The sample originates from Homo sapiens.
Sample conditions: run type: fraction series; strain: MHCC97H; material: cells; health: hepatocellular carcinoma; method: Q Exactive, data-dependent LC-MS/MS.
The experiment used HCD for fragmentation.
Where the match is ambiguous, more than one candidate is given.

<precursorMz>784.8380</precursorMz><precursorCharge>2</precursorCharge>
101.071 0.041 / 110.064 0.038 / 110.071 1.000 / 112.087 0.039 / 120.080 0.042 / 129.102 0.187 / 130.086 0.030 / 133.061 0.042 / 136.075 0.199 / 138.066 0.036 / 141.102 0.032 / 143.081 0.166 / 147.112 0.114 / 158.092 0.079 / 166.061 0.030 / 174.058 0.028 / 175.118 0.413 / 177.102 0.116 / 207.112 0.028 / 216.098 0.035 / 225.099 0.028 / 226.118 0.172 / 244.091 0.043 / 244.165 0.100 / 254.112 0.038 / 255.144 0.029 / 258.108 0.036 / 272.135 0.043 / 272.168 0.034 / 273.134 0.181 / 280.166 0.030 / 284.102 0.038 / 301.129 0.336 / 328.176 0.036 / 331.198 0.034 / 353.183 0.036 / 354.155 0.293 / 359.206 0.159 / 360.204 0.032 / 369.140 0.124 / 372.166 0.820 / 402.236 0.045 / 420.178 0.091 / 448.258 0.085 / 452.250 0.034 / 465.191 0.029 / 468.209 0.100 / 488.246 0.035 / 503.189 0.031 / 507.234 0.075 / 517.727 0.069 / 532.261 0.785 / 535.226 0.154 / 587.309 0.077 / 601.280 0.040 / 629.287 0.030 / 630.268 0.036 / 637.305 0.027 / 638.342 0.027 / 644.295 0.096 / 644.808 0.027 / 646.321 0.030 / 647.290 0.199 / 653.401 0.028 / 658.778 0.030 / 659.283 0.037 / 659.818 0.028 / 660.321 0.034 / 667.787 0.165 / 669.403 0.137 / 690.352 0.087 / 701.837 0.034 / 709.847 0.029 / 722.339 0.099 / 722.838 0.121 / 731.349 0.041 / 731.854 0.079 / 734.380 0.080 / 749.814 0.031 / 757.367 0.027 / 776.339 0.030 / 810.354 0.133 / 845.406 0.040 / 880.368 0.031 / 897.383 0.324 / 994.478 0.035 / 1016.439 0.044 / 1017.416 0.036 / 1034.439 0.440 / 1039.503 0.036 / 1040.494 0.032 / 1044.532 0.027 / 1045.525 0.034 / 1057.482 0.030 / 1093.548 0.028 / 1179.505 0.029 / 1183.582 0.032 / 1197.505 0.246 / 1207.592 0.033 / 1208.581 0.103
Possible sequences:
#1 AYHYHSYN[Deamidated]GWNR (very strong)
Modified residues: deamidation on N8 | Monoisotopic mass: 1567.6593 Da | Error: +1.4 ppm | Source protein: DnaJ homolog subfamily C member 10 (DNAJC10, Q8IXB1) | Organism: Homo sapiens
Labelled peaks: [(175.12, "y1"), (532.26, "y4"), (647.29, "y5"), (810.35, "y6"), (897.38, "y7"), (1034.44, "y8"), (517.73, "y8²⁺"), (1197.51, "y9"), (667.79, "y10²⁺"), (372.17, "b3"), (535.23, "b4"), (158.09, "y1-NH3"), (272.14, "y2-NH3"), (630.27, "y5-NH3"), (880.37, "y7-NH3"), (1016.44, "y8-H2O"), (1017.42, "y8-NH3"), (1179.51, "y9-H2O"), (658.78, "y10-H2O²⁺"), (354.16, "b3-H2O"), (207.11, "a2"), (507.23, "a4"), (225.10, "int. HS"), (273.13, "int. YH-CO"), (301.13, "int. YH"), (503.19, "int. HSYN[Deamidated]"), (110.07, "Imm-H"), (112.09, "Imm-R-NH3"), (136.08, "Imm-Y"), (659.28, "y10-H2O²⁺+i")]